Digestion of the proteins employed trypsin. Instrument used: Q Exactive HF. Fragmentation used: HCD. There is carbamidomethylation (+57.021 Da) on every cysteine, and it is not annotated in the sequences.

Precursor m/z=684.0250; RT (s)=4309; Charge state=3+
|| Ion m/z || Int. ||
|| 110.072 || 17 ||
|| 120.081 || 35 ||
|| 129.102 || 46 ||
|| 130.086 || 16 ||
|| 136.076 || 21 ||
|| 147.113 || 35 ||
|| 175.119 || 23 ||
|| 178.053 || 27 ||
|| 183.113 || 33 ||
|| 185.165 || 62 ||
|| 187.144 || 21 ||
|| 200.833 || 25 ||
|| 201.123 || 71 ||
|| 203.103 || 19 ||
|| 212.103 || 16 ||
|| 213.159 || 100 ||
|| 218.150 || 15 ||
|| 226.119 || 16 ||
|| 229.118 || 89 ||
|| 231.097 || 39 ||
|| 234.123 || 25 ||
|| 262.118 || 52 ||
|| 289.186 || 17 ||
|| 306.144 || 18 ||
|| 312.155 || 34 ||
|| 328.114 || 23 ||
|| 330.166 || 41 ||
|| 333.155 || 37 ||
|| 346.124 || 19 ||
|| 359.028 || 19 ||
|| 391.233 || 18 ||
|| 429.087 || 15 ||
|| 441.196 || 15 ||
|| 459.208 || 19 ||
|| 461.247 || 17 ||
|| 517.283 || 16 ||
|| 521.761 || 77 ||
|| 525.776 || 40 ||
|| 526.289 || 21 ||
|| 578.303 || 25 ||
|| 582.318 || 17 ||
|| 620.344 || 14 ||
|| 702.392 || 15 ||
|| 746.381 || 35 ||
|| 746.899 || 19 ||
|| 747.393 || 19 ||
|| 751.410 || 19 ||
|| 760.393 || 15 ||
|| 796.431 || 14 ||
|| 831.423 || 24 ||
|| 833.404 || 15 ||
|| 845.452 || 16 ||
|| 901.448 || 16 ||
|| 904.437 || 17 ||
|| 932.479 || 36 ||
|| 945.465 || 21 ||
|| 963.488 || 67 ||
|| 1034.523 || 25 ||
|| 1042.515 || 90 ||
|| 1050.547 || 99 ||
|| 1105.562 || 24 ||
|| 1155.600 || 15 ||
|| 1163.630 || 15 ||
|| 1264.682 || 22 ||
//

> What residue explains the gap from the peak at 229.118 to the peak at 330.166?
Gap: 101.048 | Match: threonine (T) | Residue mass: 101.048

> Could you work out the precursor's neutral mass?
With 1.00728 as the proton mass, (m/z − 1.00728) × 3 = 2049.053 Da.

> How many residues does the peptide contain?
Length: 18 residues.

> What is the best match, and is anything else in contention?
IDTEVEVTLPNHHYLAAK (near certain)

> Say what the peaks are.
110.072 [imm(H)] | 129.102 [y1-H2O] | 130.086 [y1-NH3] | 136.076 [imm(Y)] | 147.113 [y1] | 201.123 [a2] | 218.150 [y2] | 229.118 [b2] | 289.186 [y3] | 312.155 [b3-H2O] | 328.114 [internal DTE-H2O] | 330.166 [b3] | 346.124 [internal DTE] | 441.196 [b4-H2O] | 459.208 [b4] | 525.776 [y9++] | 582.318 [y10++] | 702.392 [y6] | 746.899 [y13++] | 796.431 [y14++] | 1050.547 [y9] | 1163.630 [y10] | 1264.682 [y11]
Likely interfering peptide: NFAAPDSNVYIR [z=2] - 175.119 [y1] | 262.118 [b2] | 333.155 [b3] | 751.410 [y6] | 963.488 [y8] | 1034.523 [y9] | 1105.562 [y10]